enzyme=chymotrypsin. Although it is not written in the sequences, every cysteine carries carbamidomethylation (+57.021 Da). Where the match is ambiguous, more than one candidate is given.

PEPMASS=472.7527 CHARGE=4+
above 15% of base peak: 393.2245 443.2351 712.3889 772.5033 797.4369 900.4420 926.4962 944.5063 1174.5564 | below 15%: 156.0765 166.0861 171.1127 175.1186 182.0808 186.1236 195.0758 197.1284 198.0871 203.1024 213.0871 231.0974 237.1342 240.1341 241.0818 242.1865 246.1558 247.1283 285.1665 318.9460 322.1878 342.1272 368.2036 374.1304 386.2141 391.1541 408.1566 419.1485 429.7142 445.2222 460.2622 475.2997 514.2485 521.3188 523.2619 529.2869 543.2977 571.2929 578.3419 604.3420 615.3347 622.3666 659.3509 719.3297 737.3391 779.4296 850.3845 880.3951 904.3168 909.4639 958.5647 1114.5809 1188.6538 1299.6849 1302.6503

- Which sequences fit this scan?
  RQTGQETEADLRKKDL
Chance of being right: 99%

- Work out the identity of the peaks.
  247.1283  y2
285.1665  b2
368.2036  b3-18
386.2141  b3
443.2351  b4
543.2977  a5
571.2929  b5
659.3509  y11^2+
772.5033  y6
958.5647  y8
1188.6538  y10
1299.6849  y11-18

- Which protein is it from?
  Spliceosome-associated protein CWC15 homolog (cwc-15, O45766), residues 44 to 59.

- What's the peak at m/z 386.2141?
  At m/z 386.2141: b3, corresponding to the first 3 residues (RQT), charge 1+.

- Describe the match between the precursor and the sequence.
  The calculated m/z is 472.7525, so the error is +0.4 ppm.